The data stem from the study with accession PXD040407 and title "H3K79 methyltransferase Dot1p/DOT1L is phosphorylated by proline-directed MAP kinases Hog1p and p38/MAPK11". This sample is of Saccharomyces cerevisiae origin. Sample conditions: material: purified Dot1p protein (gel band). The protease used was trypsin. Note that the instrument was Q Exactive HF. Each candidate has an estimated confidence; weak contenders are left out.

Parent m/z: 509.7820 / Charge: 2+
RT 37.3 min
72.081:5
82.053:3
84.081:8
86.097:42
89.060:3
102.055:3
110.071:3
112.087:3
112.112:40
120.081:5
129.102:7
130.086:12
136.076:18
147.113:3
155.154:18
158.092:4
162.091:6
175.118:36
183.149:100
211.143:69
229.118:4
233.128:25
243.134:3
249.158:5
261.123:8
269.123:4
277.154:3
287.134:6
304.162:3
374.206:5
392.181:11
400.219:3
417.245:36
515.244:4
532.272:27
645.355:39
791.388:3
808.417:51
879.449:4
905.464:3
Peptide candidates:
* [Delta:H(2)C(2)]-LAYLDLER [85%]
* something unlisted [15%]
Modified residues: an acetaldehyde adduct on the N-terminus; Precursor error: -0.0 ppm; Share of listed intensity explained: 82%; Bonds covered: 7 of 7; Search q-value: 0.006; Neutral mass: 1017.549 Da; Order taken from the database: none
Fragment assignments: [(86.097, "imm L/I"), (102.055, "imm E"), (112.087, "imm R-NH3"), (112.112, "a1"), (136.076, "imm Y"), (158.092, "y1-NH3"), (175.118, "y1"), (183.149, "a2"), (211.143, "b2"), (229.118, "LD internal"), (243.134, "LE internal"), (249.158, "YL-CO internal"), (277.154, "YL internal"), (287.134, "y2-NH3"), (304.162, "y2"), (374.206, "b3"), (392.181, "YLD internal"), (400.219, "y3-NH3"), (417.245, "y3"), (515.244, "y4-NH3"), (532.272, "y4"), (645.355, "y5"), (791.388, "y6-NH3"), (808.417, "y6"), (879.449, "y7")]